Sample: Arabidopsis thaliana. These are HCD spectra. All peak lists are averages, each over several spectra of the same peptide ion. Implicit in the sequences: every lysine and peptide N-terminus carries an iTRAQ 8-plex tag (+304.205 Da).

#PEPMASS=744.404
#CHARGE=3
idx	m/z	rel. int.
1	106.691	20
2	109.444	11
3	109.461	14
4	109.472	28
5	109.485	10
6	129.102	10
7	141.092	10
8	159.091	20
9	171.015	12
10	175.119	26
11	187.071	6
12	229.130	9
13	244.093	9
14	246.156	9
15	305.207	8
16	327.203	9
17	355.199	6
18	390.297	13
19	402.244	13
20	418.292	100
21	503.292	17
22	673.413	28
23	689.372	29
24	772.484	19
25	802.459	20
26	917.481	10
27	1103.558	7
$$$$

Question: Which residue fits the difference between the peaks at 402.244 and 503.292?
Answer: Observed difference: 101.048. Matching residue: threonine (T). Residue mass: 101.048.

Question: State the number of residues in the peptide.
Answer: 18 residues in total.

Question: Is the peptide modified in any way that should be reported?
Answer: None to report.

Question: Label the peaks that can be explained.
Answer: 175.119 [y1 +R], 246.156 [y2 +A], 402.244 [y4 +GV], 503.292 [y5 +T], 689.372 [y6 +W], 802.459 [y7 +I], 917.481 [y8 +D], 418.292 [b1 +L], 673.413 [b4 +PTG], 772.484 [b5 +V], 229.130 [y2-NH3], 390.297 [a1], 187.071 [EG internal], 244.093 [NE internal], 327.203 [VIN internal], 355.199 [PTGV internal], 159.091 [immonium W], 305.207 [whole tag]

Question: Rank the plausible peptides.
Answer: LPTGVINEGEDIWTGVAR [almost certain, 99%]

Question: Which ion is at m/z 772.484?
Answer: The signal at m/z 772.484 corresponds to b5, namely the first 5 residues (LPTGV), charge 1+.

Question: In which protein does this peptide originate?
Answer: Nudix hydrolase 7 (NUDT7, Q9SU14), residues 136 to 153.